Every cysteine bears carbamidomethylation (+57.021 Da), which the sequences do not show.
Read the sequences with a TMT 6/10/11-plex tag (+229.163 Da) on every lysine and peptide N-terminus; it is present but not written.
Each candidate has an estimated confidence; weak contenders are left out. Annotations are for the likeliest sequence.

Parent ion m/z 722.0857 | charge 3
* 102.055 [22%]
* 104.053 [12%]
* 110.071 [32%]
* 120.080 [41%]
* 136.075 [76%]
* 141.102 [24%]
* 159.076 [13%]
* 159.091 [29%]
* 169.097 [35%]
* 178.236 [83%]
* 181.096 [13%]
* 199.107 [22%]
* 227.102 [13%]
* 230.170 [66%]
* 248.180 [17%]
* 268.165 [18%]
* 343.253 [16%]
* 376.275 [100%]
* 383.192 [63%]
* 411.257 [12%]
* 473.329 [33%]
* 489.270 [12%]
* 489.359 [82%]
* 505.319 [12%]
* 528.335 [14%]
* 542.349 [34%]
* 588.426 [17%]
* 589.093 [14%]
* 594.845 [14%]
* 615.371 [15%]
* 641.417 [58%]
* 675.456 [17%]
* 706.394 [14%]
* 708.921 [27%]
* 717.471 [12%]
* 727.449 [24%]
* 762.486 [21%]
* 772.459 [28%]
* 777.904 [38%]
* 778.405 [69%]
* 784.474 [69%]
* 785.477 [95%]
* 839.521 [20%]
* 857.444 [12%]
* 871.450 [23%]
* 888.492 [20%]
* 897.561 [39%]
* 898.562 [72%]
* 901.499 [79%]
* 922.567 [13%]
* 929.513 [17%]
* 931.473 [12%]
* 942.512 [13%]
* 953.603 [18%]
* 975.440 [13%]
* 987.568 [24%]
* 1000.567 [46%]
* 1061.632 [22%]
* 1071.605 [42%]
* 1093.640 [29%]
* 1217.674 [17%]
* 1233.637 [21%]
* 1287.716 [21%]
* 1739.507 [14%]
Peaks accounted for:
mz,ion
376.28,y1
489.36,y2
588.43,y3
675.46,y4
762.49,y5
1093.64,y8
542.35,b3
641.42,b4
772.46,b5
901.50,b6
1000.57,b7
1071.61,b8
268.17,int VAP
102.06,E immonium
104.05,M immonium
120.08,F immonium
230.17,whole tag
Best candidate: QLAVMEVAPSFSSVLK
Certainty: very high
PTMs: only the fixed ones | Error: -1.2 ppm | Share of listed intensity explained: 35% | Backbone bonds with an ion: 11 of 15 | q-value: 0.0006 | Source protein: Myosin light chain kinase, smooth muscle (MYLK, A0ABI7XV90) | Residues: 538-553 | Precursor neutral mass: 2163.235 Da

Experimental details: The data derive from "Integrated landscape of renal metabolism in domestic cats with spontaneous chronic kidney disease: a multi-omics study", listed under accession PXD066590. Sampled organism(s): Felis catus. Enzymatic digestion was performed using trypsin. MS used: Orbitrap Fusion Lumos.